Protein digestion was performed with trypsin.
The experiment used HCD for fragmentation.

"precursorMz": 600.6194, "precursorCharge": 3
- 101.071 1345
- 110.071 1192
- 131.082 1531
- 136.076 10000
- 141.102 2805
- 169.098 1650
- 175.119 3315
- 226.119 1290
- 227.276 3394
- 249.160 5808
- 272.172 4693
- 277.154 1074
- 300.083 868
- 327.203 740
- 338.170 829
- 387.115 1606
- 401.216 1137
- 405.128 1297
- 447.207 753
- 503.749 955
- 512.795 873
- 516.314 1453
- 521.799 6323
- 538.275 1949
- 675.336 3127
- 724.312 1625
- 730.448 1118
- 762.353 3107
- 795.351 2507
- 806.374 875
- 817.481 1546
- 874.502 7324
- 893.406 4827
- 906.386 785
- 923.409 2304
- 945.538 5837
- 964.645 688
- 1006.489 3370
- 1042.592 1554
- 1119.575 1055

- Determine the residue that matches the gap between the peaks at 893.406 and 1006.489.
  A difference of 113.083 is observed; it matches leucine or isoleucine (L/I), residue mass 113.084.

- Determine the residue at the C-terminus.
  Arginine (R)

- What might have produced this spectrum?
  IYDSDSILSMHHEPR
ID confidence: 0.99

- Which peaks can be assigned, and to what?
  136.076 is Imm-Y | 249.160 is a2 | 893.406 is y7 | 272.172 is y2 | 1006.489 is y8 | 175.119 is y1 | 675.336 is y5 | 762.353 is y13++ | 538.275 is y4 | 405.128 is internal-DSDS | 110.071 is Imm-H | 401.216 is y3 | 277.154 is b2 | 1119.575 is y9 | 503.749 is y8++ | 806.374 is y6 | 338.170 is y5++ | 447.207 is y7++

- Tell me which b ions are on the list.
  b2.

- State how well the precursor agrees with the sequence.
  With a calculated m/z of 600.6176, the error comes to +3.1 ppm.